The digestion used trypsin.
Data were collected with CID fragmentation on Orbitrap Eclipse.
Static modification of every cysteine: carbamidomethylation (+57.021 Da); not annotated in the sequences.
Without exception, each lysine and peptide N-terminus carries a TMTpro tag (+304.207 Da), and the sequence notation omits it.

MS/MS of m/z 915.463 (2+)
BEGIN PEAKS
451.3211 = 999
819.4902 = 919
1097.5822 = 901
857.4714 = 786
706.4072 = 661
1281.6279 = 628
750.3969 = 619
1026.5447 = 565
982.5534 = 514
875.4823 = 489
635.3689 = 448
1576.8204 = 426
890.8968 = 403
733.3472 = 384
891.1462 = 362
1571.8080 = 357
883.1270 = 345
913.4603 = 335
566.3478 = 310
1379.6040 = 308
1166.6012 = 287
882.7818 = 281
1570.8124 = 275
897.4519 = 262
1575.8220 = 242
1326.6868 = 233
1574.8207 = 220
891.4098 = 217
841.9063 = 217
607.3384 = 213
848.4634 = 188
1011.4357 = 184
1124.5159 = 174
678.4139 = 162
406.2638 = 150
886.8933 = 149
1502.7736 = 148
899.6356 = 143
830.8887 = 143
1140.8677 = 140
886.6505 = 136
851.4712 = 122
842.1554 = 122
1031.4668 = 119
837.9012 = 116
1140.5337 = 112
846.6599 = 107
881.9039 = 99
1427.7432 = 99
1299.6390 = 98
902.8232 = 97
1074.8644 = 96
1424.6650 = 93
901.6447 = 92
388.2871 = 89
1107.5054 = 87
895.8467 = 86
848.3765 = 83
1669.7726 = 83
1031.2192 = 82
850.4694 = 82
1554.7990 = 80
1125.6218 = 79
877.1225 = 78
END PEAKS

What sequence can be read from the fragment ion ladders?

Given a precursor m/z of 915.463 and a charge of 2+, the neutral mass equals 1828.911 Da.

Take water plus a proton (19.018) as the start and read the y series from the C-terminus:
y1 451.3211: +432.3033 = K(+304.21)
y2 566.3478: +115.0267 = D
y3 733.3472: +166.9994 = S(+79.97)
y4 848.3765: +115.0293 = D
y5 1011.4357: +163.0592 = Y
y6 1124.5159: +113.0802 = L/I
y 1424.6650: +300.1491 = residues not identified by this step
Last y ion to whole peptide (MH+): 405.25 = T with the terminal +304.21

b-ion series, N-terminus onward, starting at 1.007 (a proton):
b1 406.2638: +405.2565 = T with the terminal +304.21
b3 607.3384: +201.0746 = perhaps N + S (order unknown)
b4 706.4072: +99.0688 = V
b5 819.4902: +113.0830 = L/I
b6 982.5534: +163.0632 = Y
b7 1097.5822: +115.0288 = D
b 1379.6040: +282.0218 = residues not identified by this step
The whole peptide (MH+ - H2O) lies 432.30 above the last b ion, matching K(+304.21)

These steps get as far as T[gap 201.0746]VLYDS(+79.97)DK, leaving the gaps open. Each L may be isoleucine.

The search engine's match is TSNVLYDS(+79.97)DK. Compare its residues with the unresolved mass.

SN weighs 201.075, for the gap of 201.0746.
The peptide's calculated mass is 1828.911 Da.

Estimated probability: 99%
Fragment annotation: 406.2638 b1; 451.3211 y1; 566.3478 y2; 607.3384 b3; 635.3689 y3-H3PO4; 678.4139 a4; 706.4072 b4; 733.3472 y3; 750.3969 y4-H3PO4; 819.4902 b5; 848.3765 y4; 913.4603 y5-H3PO4; 982.5534 b6; 1011.4357 y5; 1026.5447 y6-H3PO4; 1097.5822 b7; 1107.5054 y6-NH3; 1124.5159 y6; 1125.6218 y7-H3PO4; 1166.6012 b8-H3PO4; 1281.6279 b9-H3PO4; 1326.6868 y9-H3PO4; 1379.6040 b9; 1424.6650 y9